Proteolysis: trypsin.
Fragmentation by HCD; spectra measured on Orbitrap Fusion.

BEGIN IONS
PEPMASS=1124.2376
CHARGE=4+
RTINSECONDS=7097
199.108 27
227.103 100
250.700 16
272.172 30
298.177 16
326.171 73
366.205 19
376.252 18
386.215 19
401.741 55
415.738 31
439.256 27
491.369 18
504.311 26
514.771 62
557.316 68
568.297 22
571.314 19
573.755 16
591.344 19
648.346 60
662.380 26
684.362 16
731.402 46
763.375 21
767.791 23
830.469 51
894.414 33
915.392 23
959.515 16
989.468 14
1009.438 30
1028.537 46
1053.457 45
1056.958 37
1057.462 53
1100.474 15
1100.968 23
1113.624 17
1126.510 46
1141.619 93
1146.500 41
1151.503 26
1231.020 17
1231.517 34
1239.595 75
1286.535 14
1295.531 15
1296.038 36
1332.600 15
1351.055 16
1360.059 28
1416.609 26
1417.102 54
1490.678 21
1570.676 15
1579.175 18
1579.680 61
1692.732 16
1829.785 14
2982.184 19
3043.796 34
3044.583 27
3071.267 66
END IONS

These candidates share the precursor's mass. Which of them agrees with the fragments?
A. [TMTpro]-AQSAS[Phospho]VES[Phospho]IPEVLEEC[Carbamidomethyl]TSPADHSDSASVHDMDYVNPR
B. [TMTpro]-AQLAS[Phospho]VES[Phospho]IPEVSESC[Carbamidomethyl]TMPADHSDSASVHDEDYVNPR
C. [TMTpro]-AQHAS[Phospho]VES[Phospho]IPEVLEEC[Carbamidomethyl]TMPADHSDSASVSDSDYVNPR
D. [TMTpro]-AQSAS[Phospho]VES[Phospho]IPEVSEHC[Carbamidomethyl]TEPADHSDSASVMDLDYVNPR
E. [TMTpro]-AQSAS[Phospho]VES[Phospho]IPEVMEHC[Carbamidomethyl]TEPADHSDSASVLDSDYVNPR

Final answer: A, [TMTpro]-AQSAS[Phospho]VES[Phospho]IPEVLEEC[Carbamidomethyl]TSPADHSDSASVHDMDYVNPR.

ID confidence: confident, 99%
Ion assignments: internal-PE-CO at 199.108, internal-PE at 227.103, y2+ at 272.172, internal-PEV at 326.171, b1+ at 376.252, y3+ at 386.215, internal-IPEV at 439.256, b2+ at 504.311, internal-PEVLE at 568.297, y9++ at 573.755, b3+ at 591.344, y5+ at 648.346, b4+ at 662.380, b5-H3PO4+ at 731.402, y6+ at 763.375, b6-H3PO4+ at 830.469, y7+ at 894.414, y16++ at 915.392, b7-H3PO4+ at 959.515, y8+ at 1009.438, y19++ at 1056.958, y19++ isotope at 1057.462, y20++ at 1100.474, y20++ isotope at 1100.968, b8-H3PO4+ at 1126.510, y9+ at 1146.500, y22++ at 1231.020, y22++ isotope at 1231.517, b9-H3PO4+ at 1239.595, y23-H2O++ at 1286.535, y23++ at 1295.531, y23++ isotope at 1296.038, y11+ at 1332.600, y24-H2O++ at 1351.055, y24++ at 1360.059, y25++ at 1416.609, y25++ isotope at 1417.102, y13+ at 1490.678, y28-NH3++ at 1570.676, y28++ at 1579.175, y28++ isotope at 1579.680, y15+ at 1692.732, y16+ at 1829.785